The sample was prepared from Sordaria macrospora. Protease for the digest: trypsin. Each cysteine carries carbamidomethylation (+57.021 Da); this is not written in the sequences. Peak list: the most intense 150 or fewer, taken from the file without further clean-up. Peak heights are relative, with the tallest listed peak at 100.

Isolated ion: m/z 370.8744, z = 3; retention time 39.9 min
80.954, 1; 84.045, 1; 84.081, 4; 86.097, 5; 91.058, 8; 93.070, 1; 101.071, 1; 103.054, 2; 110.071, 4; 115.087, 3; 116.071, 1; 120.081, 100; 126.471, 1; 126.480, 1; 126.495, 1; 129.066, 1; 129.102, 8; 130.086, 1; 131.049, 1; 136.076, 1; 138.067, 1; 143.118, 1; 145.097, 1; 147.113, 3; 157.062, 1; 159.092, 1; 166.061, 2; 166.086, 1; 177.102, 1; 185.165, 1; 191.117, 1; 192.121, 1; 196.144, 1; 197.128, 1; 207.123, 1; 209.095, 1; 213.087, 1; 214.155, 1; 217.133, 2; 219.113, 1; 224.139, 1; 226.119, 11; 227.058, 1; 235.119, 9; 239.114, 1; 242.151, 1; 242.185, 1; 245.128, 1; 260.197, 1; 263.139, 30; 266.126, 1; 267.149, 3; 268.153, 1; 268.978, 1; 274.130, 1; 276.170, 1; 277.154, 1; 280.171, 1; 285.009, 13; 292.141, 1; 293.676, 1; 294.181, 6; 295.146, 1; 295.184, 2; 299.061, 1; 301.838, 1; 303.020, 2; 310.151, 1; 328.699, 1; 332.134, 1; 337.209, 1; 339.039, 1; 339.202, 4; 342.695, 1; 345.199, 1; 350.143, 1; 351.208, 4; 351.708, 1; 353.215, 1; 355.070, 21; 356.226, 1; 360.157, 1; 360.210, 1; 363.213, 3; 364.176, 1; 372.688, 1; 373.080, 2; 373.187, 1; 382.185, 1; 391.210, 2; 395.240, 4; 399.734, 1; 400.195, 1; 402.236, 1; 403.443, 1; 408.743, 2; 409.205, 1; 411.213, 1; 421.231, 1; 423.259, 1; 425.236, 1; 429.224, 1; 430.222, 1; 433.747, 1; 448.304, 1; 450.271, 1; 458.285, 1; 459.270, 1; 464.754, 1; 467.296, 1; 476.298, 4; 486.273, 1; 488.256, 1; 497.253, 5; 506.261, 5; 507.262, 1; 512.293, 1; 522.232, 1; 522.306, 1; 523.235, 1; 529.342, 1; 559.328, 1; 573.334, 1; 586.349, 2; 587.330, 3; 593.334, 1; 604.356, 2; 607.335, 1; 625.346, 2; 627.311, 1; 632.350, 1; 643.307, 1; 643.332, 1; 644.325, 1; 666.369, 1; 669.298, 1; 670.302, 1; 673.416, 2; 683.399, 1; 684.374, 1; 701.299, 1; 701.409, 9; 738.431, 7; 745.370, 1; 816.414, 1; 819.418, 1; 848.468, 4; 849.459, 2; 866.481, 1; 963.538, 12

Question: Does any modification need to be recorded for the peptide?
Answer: Modifications to report: none.

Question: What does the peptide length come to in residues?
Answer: Residue count: 9.

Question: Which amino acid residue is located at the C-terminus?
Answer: Phenylalanine (F)

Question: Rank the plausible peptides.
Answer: FPQIKPHPF
Confidence: confident, 99%

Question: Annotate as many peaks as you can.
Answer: y1 = 166.086, y2 = 263.139, y3 = 400.195, y4 = 497.253, y5 = 625.346, y6 = 738.431, y7 = 866.481, y7++ = 433.747, y8 = 963.538, b2 = 245.128, b3 = 373.187, b4 = 486.273, b7 = 848.468, y3-H2O = 382.185, y7-NH3 = 849.459, y7-NH3++ = 425.236, b8-NH3++ = 464.754, a2 = 217.133, internal-PH-CO = 207.123, internal-QI-CO = 214.155, internal-PQ = 226.119, internal-PH = 235.119, internal-QI = 242.151, internal-IK = 242.185, internal-PQI = 339.202, internal-KPH = 363.213, internal-PQIK = 467.296, internal-IKPH = 476.298, internal-PQIKPH = 701.409, immonium Q-NH3 = 84.045, immonium K-NH3 = 84.081, immonium L/I = 86.097, immonium Q = 101.071, immonium H = 110.071, immonium F = 120.081

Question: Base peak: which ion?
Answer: The identity of the m/z 120.081 peak is immonium F: the immonium ion of phenylalanine.

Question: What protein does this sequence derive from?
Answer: Protein kinase domain-containing protein (SMACR_04408, A0A8S8ZN98), residues 251 to 259.

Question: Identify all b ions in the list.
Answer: b2, b3, b4 and b7.

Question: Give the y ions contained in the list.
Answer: y1, y2, y3, y4, y5, y6, y7 and y8.